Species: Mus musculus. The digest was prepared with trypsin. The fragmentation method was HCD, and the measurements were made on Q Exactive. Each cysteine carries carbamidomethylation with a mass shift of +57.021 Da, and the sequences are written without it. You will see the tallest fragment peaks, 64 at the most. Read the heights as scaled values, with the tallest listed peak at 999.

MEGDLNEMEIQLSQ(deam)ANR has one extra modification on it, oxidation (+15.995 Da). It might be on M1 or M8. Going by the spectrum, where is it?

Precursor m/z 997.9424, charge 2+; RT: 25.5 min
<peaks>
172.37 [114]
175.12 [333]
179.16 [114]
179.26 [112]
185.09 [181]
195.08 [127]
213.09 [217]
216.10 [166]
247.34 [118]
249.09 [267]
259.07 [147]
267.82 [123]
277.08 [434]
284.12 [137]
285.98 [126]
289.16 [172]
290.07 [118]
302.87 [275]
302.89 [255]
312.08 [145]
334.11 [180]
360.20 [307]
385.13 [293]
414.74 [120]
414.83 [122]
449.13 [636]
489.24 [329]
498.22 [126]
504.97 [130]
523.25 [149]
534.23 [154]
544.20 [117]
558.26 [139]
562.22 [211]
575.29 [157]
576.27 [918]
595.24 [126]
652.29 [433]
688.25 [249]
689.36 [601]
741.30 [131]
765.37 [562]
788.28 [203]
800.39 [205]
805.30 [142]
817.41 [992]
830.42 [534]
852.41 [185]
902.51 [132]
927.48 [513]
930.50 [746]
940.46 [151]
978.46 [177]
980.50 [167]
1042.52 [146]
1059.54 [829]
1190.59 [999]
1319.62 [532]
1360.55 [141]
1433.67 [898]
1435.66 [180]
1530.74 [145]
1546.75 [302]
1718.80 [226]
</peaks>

M1 bears the modification, and the peptide is M(ox)EGDLNEMEIQLSQ(deam)ANR. The assignment to M1 agrees with b4 at 449.13, y10 at 1190.59 and y12 at 1433.67, while the assignment to M8 does not.

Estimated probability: 98%
Peak identities: 175.12 y1, 213.09 b2-CH4SO, 249.09 a2, 259.07 b2-H2O, 277.08 b2, 289.16 y2, 334.11 b3, 360.20 y3, 385.13 b4-CH4SO, 449.13 b4, 489.24 y4, 498.22 b5-CH4SO, 534.23 a5, 544.20 b5-H2O, 558.26 y5-H2O, 562.22 b5, 576.27 y5, 689.36 y6, 741.30 b7-CH4SO, 788.28 b7-NH3, 800.39 y7-NH3, 805.30 b7, 817.41 y7, 930.50 y8, 1042.52 y9-NH3, 1059.54 y9, 1190.59 y10, 1319.62 y11, 1433.67 y12, 1546.75 y13, 1718.80 y15